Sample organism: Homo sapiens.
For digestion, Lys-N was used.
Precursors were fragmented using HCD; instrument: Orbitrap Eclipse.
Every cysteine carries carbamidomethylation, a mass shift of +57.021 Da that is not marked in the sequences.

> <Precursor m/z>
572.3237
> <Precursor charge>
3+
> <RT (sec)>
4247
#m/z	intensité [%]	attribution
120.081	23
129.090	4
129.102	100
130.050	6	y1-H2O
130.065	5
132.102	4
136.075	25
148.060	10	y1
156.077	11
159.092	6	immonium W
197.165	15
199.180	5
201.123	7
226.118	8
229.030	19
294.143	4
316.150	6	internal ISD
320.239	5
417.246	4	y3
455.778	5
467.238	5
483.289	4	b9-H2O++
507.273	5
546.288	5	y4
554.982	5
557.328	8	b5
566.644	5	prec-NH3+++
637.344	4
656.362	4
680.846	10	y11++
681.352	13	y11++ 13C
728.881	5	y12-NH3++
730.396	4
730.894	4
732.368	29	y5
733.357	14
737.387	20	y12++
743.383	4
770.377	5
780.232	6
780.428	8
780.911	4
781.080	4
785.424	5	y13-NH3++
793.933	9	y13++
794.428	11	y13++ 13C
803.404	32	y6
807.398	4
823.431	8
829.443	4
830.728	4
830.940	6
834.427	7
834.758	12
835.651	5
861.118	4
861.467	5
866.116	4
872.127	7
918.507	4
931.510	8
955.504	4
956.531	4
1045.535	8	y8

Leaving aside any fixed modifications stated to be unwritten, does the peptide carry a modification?
None to report.

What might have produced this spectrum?
KLISDINKAWERLE
Match probability: 90%

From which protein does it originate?
Spectrin beta chain, non-erythrocytic 1 (SPTBN1, Q01082), residues 387 to 400.